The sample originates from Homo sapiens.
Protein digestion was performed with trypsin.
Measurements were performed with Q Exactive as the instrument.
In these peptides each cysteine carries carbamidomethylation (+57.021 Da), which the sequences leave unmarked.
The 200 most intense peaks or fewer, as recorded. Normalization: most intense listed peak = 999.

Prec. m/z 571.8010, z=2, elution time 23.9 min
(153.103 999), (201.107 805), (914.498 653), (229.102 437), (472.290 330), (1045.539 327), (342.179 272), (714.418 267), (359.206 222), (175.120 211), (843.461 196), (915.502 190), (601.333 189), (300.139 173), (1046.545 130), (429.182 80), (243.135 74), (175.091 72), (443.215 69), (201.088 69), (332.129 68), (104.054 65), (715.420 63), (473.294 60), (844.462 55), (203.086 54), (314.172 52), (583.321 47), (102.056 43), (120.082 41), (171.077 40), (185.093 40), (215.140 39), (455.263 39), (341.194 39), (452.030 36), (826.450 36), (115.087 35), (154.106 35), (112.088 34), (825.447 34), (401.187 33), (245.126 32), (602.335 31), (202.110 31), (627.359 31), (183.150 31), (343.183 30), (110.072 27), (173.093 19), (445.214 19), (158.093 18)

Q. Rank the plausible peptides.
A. PMAELEIPSR (99%)

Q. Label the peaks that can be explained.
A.
ion	m/z
imm E	102.056
imm M	104.054
imm R-NH3	112.088
y1-NH3	158.093
AE-CO internal	173.093
MA-CO internal	175.091
y1	175.120
PS internal	185.093
AE internal	201.088
a2	201.107
a2 M+1	202.110
MA internal	203.086
EL-CO internal	215.140
b2	229.102
EL internal	243.135
y2-NH3	245.126
b3	300.139
AEL internal	314.172
MAE internal	332.129
y3-H2O	341.194
y3-NH3	342.179
y3-NH3 M+1	343.183
y3	359.206
a4	401.187
b4	429.182
AELE internal	443.215
MAEL internal	445.214
y4-NH3	455.263
y4	472.290
y4 M+1	473.294
y5-H2O	583.321
y5	601.333
y5 M+1	602.335
y6	714.418
y6 M+1	715.420
y7-H2O	825.447
y7-H2O M+1	826.450
y7	843.461
y7 M+1	844.462
y8	914.498
y8 M+1	915.502
y9	1045.539
y9 M+1	1046.545

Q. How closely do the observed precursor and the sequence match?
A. The calculated m/z comes out at 571.7973, for an error of +6.4 ppm.

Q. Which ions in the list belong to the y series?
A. y1, y3, y4, y5, y6, y7, y8 and y9.